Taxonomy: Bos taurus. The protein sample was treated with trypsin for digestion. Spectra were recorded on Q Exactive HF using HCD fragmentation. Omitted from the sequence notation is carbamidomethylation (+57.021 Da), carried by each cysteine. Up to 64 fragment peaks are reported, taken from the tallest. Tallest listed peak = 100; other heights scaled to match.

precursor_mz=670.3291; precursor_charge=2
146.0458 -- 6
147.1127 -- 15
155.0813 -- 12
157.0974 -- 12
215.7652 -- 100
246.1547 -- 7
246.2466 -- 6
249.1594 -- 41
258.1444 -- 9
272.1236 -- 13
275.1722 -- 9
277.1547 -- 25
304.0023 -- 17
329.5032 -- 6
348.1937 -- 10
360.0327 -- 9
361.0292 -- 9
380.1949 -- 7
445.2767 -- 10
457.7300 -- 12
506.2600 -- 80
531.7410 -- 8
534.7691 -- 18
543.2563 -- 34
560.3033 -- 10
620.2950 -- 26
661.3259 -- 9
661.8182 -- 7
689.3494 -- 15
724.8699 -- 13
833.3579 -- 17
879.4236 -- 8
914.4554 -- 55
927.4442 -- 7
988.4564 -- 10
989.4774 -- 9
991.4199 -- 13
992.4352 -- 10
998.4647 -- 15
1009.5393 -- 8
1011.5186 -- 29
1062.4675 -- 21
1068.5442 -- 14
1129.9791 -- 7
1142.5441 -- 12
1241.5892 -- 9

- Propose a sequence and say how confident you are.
  VGDGPPQEN[+0.9840]GIQK, 99%

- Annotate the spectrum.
  y1+ (147.1127), b2+ (157.0974), y2-NH3+ (258.1444), b3+ (272.1236), y2+ (275.1722), internal GPPQ (380.1949), y4+ (445.2767), y8++ (457.7300), y9++ (506.2600), y10++ (534.7691), y5+ (560.3033), prec-H2O++ (661.3259), prec-NH3++ (661.8182), y6+ (689.3494), y8+ (914.4554), y9+ (1011.5186), y10+ (1068.5442)